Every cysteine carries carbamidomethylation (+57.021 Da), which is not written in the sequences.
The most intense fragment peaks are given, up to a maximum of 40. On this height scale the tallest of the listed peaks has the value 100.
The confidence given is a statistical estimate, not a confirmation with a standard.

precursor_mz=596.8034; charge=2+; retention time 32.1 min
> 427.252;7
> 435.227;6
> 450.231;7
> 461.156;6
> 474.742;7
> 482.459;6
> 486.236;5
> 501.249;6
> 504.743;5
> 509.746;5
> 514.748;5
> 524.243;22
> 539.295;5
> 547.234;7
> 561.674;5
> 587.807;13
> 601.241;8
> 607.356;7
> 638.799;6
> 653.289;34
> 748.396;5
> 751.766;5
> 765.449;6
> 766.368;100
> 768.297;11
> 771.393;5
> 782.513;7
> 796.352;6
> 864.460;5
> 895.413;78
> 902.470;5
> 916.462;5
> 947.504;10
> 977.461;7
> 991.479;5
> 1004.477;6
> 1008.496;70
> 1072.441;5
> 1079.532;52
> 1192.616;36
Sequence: IALELESFDR
Confidence: 0.99
Calculated mass: 1191.6136 Da | Error: -17.8 ppm | Share of listed intensity explained: 69% | Bonds covered: 6 of 9 | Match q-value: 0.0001 | Species: Periconia digitata | Neutral mass: 1191.592 Da
Interpreted peaks: 427.25: b(4); 524.24: y(4); 587.81: parent-H2O 2+; 653.29: y(5); 766.37: y(6); 895.41: y(7); 991.48: y(8)-NH3; 1008.50: y(8); 1079.53: y(9); 1192.62: parent

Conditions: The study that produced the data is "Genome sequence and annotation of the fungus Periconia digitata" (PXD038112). Taxon: Periconia digitata. The sample: strain: Y3 (CNCM I-4278); material: mycelium. Peptides were generated by digestion with trypsin. The data come from timsTOF Pro.